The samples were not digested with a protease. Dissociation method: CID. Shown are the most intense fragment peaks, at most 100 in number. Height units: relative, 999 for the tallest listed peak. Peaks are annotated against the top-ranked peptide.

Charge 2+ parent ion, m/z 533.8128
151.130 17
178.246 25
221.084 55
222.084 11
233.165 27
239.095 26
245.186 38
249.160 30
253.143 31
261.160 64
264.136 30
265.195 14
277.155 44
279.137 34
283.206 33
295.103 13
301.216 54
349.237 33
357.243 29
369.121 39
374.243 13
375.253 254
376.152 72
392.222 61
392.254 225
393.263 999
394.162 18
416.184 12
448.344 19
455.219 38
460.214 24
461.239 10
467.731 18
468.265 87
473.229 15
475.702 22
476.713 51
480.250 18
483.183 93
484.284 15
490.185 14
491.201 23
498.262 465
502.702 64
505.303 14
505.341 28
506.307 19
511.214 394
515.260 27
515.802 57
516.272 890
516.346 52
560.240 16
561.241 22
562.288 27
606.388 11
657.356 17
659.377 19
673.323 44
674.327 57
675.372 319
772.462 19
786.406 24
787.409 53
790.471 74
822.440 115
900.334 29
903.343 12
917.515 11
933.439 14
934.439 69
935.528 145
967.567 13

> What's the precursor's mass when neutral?
1065.611 Da, found by subtracting 1.00728 from the m/z and multiplying the difference by 2.

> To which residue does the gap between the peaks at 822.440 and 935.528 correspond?
Gap: 113.088 | Match: leucine or isoleucine (L/I) | Residue mass: 113.084

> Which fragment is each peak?
245.186 y2 +LL
392.254 y3 +F
505.341 y4 +L
606.388 y5 +T
790.471 y7 +PS
277.155 b2 +LY
461.239 b4 +PS
562.288 b5 +T
675.372 b6 +L
822.440 b7 +F
935.528 b8 +L
374.243 y3-H2O
772.462 y7-H2O
657.356 b6-H2O
917.515 b8-H2O
249.160 a2

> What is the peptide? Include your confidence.
- LYPSTLFLL 99%
Apparently also in the isolation window: ALMDEILM[Oxidation]L (2+), giving y2 279.137, y3 392.222, y4 505.303, b5 560.240, b6 673.323, b7 786.406, b8 933.439